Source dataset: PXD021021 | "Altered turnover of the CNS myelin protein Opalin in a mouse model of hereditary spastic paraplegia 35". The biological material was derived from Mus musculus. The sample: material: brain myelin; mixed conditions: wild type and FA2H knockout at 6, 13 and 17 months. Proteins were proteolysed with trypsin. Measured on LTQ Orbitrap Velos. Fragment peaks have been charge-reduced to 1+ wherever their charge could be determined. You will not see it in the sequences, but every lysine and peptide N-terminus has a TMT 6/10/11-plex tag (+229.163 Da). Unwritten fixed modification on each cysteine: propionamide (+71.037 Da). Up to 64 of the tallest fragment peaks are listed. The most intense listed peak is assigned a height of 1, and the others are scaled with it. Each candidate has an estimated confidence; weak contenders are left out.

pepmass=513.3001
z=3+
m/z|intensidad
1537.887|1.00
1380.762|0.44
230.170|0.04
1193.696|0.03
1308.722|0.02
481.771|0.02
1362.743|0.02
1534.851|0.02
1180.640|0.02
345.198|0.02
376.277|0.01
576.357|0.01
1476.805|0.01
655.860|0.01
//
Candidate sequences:
1) DMKEAEK | 0.90
Modifications: only the fixed ones
Molecular formula: C58[13C]12H119N12[15N]3O20S
Calculated monoisotopic mass: 1536.8790 Da
Matched intensity: 68%
Cleavages seen: 3 of 6
Neutral mass: 1536.878 Da
Ion assignments: precursor at 1537.887, intact tag at 230.170, y6 at 1193.696, b4++ at 481.771, b1 at 345.198, y1 at 376.277, y3 at 576.357